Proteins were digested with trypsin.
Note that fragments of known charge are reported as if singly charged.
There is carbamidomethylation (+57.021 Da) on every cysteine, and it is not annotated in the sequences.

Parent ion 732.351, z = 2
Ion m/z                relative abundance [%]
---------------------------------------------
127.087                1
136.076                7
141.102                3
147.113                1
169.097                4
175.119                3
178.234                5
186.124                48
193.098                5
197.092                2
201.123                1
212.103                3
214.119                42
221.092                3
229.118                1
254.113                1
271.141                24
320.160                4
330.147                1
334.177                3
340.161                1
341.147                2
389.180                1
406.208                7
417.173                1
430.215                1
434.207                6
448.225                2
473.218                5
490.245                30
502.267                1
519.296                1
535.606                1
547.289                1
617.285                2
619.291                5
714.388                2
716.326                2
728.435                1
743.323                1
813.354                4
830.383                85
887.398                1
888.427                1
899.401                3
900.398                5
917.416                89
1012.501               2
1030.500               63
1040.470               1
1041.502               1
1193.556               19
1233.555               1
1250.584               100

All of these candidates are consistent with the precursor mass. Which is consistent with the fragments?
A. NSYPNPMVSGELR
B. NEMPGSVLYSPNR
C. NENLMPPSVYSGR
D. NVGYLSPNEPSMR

(D)
Matched b and y ion counts: 1 for A, 1 for B, 1 for C and 12 for D.

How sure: near certain
Assignments: 136.08: immonium Y, 175.12: y1, 186.12: a2, 193.10: internal GY-28, 197.09: b2-17, 201.12: internal LS, 212.10: internal PN, 214.12: b2, 221.09: internal GY, 254.11: b3-17, 271.14: b3, 320.16: internal VGY, 334.18: internal GYL, 341.15: internal PNE, 406.21: a4, 417.17: b4-17, 434.21: b4, 473.22: y4-17, 490.25: y4, 519.30: a5, 547.29: b5, 619.29: y5, 813.35: y7-17, 830.38: y7, 899.40: y8-18, 917.42: y8, 1030.50: y9, 1193.56: y10, 1233.56: y11-17, 1250.58: y11